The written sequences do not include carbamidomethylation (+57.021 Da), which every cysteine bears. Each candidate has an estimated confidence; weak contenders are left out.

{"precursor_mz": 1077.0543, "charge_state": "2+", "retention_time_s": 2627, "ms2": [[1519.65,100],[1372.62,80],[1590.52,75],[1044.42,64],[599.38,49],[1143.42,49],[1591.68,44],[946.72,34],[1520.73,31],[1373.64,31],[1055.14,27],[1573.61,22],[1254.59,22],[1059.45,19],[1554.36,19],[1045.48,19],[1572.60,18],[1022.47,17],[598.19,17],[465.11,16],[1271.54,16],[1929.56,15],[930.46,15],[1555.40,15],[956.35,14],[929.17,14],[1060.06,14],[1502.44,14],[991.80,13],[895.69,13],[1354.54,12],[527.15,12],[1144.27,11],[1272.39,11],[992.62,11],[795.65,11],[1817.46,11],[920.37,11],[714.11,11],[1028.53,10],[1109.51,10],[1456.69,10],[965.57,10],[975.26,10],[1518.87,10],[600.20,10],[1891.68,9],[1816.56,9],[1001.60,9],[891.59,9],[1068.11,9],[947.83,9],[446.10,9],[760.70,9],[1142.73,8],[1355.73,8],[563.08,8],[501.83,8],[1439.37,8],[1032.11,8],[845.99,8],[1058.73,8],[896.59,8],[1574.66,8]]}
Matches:
1. TCTTVAFTQVNSEDK[Label:13C(6)]GALAK[Label:13C(6)] 99%
Modified residues: a heavy SILAC label on K15 and a heavy SILAC label on K20
Matched intensity: 72%
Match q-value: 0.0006
Protein match: Large ribosomal subunit protein eL8 (Rpl7a, P12970)
Precursor neutral mass: 2152.094 Da
Order taken from the database: T1-C2, T3-V5, S12-E13, G16-A17, A19-K20
Fragment matches: b4-18 at 446.10, y5 at 465.11, b5 at 563.08, y6 at 599.38, y6 iso1 at 600.20, y7 at 714.11, y9 at 930.46, y18^2+ at 946.72, b18^2+ at 965.57, y10 at 1044.42, y10 iso1 at 1045.48, precursor-18^2+ at 1068.11, b10 at 1109.51, y11 at 1143.42, y11 iso1 at 1144.27, y12-17 at 1254.59, y12 at 1271.54, y12 iso1 at 1272.39, y13-18 at 1354.54, y13-18 iso1 at 1355.73, y13 at 1372.62, y13 iso1 at 1373.64, b13 at 1439.37, y14 at 1519.65, y14 iso1 at 1520.73, b14 at 1554.36, b14 iso1 at 1555.40, y15-18 at 1572.60, y15-17 at 1573.61, y15-17 iso1 at 1574.66, y15 at 1590.52, y15 iso1 at 1591.68, b17 at 1816.56, b17 iso1 at 1817.46, y18 at 1891.68

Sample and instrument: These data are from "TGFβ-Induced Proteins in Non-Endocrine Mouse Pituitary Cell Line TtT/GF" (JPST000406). Species of origin: Mus musculus. Sample conditions: strain: TtT/GF; material: cultured cells; silac mix: vehicle (light) and SB431542 TGFβ receptor I inhibitor (heavy); fraction: fraction 9. The proteins underwent trypsin digestion. Spectra were acquired on LTQ Orbitrap. Fragments were measured at unit resolution, so match them within 0.5 m/z.